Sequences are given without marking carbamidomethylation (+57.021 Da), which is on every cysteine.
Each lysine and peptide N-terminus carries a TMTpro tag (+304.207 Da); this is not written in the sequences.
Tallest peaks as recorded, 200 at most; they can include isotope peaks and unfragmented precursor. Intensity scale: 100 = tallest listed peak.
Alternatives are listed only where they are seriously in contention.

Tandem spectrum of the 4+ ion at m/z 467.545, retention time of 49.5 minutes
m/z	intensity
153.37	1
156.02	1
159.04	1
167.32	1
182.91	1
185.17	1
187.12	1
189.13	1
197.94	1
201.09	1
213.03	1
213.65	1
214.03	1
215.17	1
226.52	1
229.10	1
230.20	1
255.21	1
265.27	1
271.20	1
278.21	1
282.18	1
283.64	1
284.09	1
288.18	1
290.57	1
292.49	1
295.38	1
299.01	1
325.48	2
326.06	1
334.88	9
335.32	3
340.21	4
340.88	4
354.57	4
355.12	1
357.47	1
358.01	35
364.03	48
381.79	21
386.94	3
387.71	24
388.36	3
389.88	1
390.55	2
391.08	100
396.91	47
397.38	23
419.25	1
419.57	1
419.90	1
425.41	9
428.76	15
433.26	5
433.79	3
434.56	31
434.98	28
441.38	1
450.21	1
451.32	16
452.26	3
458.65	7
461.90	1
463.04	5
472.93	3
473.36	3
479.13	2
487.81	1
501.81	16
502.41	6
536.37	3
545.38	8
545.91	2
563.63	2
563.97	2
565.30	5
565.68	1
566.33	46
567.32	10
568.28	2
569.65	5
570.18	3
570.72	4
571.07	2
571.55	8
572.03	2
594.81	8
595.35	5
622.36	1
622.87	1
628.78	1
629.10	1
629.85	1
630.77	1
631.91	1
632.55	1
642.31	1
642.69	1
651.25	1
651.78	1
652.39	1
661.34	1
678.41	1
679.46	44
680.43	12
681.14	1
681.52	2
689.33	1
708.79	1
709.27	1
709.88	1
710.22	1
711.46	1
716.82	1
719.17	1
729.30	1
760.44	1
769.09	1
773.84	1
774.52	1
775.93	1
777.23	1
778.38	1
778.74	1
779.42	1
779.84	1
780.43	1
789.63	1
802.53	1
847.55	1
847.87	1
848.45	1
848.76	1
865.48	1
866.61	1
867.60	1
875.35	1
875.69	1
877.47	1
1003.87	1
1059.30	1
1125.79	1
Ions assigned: 451.32: y1, 566.33: y2, 679.46: y3, 340.21: y3²⁺, 545.38: b5²⁺, 364.03: b5³⁺, 594.81: b6²⁺, 396.91: b6³⁺, 434.98: b7³⁺, 536.37: b5-H2O²⁺, 428.76: b7-H2O³⁺, 334.88: y6³⁺ or b4³⁺, 501.81: y6²⁺ or b4²⁺, 452.26: y1 iso1, 567.32: y2 iso1, 680.43: y3 iso1
Best candidate: KGAHSVLDK
Chance of being right: 0.99
Mods: only the fixed ones | Formula: C65[13C]21H146N16[15N]6O22 | Matched intensity: 46% | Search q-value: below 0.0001 | Protein: L-arabinose-binding periplasmic protein AraF (KY5_6183, A0A291QHL6) | Position in protein: 186-194 | Protein's organism: Streptomyces formicae | Order taken from the database: K1-S5

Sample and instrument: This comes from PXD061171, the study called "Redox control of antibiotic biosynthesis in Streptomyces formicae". This one is from Streptomyces formicae. The sample: material: whole-cell biomass; medium: SFM agar; time: 5 days growth. The digest was prepared with trypsin. Acquired on Orbitrap Eclipse with CID. Expect fragment mass errors of up to 0.5 m/z.